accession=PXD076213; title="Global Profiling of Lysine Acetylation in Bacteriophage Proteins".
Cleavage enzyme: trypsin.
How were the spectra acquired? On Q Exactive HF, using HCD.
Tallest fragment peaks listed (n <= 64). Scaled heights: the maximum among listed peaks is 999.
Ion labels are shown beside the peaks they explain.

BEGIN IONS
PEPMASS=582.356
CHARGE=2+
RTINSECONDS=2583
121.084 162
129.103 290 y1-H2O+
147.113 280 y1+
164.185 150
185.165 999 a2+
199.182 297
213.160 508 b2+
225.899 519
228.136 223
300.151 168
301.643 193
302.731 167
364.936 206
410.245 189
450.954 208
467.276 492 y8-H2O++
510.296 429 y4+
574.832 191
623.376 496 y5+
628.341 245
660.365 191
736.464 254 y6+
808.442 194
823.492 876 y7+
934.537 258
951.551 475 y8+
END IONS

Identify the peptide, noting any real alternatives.
VLQSLISYLK
Est. probability: 99%

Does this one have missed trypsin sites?
The peptide contains none.

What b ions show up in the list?
b2.

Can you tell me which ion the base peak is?
m/z 185.165 is a2+: the first 2 residues (VL), charge 1+, minus CO.

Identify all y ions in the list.
y1, y4, y5, y6, y7 and y8.